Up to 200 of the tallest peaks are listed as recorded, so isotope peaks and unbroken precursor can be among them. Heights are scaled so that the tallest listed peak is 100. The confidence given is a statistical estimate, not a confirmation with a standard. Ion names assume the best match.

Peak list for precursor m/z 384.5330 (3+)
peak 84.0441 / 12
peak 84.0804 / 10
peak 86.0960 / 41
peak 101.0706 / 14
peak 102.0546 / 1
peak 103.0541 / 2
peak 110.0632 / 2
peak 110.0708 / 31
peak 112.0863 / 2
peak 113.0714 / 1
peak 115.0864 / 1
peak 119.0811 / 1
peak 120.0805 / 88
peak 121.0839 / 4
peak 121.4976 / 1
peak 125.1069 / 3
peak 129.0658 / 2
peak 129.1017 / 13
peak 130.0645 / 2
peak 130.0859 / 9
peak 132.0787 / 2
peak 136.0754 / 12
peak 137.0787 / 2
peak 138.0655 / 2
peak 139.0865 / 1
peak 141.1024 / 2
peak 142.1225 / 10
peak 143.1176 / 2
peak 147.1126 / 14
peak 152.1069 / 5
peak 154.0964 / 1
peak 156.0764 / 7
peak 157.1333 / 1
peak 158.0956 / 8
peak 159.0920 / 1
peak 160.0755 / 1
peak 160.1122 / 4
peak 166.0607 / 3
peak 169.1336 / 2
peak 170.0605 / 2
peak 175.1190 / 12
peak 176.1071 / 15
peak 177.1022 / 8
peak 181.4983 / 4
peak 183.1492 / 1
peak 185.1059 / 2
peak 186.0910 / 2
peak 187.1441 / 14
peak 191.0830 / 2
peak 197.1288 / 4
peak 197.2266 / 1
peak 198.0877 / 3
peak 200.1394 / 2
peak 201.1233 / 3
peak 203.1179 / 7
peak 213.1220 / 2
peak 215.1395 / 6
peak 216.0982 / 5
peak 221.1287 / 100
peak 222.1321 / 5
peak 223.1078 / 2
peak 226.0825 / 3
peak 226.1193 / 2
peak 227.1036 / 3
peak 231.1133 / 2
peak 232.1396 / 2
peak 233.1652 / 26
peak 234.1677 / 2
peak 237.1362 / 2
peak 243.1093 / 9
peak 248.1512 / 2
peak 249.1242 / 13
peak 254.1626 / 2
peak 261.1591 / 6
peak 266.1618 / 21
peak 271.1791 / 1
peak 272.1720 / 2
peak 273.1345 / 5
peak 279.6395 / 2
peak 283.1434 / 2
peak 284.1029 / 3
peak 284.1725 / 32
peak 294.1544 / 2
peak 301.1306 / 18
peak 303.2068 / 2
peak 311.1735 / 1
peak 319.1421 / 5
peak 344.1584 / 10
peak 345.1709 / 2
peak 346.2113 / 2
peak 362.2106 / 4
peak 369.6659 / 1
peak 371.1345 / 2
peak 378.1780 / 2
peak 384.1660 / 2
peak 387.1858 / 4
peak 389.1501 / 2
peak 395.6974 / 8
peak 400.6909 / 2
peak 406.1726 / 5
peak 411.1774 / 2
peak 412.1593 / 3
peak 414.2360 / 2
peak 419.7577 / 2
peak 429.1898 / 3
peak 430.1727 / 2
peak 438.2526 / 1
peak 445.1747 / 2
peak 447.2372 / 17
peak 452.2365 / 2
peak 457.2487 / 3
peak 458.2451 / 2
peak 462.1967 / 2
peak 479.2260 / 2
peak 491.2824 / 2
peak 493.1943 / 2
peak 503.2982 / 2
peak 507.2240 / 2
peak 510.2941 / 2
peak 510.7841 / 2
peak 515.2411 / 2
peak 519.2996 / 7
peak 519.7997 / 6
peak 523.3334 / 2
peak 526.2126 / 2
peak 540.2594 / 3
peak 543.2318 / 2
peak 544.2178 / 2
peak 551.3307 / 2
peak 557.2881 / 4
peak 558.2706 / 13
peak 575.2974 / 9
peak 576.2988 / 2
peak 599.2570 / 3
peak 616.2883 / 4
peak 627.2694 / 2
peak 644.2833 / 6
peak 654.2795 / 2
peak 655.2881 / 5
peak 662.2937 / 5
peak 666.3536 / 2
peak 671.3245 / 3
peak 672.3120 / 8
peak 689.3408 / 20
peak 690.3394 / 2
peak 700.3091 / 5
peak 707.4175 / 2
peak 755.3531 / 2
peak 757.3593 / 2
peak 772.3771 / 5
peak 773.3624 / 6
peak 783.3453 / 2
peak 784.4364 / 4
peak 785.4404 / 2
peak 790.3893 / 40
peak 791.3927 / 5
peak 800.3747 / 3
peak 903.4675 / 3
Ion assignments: y1+ (147.1126) | y2+ (284.1725) | y3+ (447.2372) | y4+ (575.2974) | y5+ (689.3408) | y5++ (345.1709) | y6+ (790.3893) | y6++ (395.6974) | y7+ (903.4675) | y7++ (452.2365) | b2+ (249.1242) | b3+ (362.2106) | y1-H2O+ (129.1017) | y1-NH3+ (130.0859) | y2-H2O+ (266.1618) | y4-H2O+ (557.2881) | y4-NH3+ (558.2706) | y4-NH3++ (279.6395) | y5-NH3+ (672.3120) | y6-H2O+ (772.3771) | y6-NH3+ (773.3624) | y6-NH3++ (387.1858) | b2-H2O+ (231.1133) | a2+ (221.1287) | precursor++ (576.2988) | internal LT-CO (187.1441) | internal LT-H2O (197.1288) | internal TN-H2O (198.0877) | internal LT (215.1395) | internal TN (216.0982) | internal FL-CO (233.1652) | internal NQ (243.1093) | internal FL (261.1591) | internal YH-CO (273.1345) | internal YH (301.1306) | internal TNQ (344.1584) | internal NQY (406.1726) | internal QYH (429.1898) | internal TNQY (507.2240) | internal NQYH (543.2318) | imm. Q-NH3 (84.0441) | imm. K-NH3 (84.0804) | imm. L/I (86.0960) | imm. Q (101.0706) | imm. H (110.0708) | imm. F (120.0805) | imm. Y (136.0754) | imm. F 13C (121.0839) | imm. Y 13C (137.0787) | a2+ 13C (222.1321) | internal FL-CO 13C (234.1677) | y5+ 13C (690.3394) | y6+ 13C (791.3927)
Best hit: TFLTNQYHK [very high]
Mods: none; Elemental formula: C53H78N14O15; Matched intensity: 71%; Bond coverage: 7 of 8; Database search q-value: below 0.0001

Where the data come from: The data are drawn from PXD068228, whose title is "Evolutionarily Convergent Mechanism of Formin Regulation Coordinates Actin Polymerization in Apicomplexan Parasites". The sample originates from Toxoplasma gondii ME49. Sample conditions: strain: ME49; extract: in-gel tryptic digest. The digesting enzyme was trypsin. Instrument used: Orbitrap Eclipse.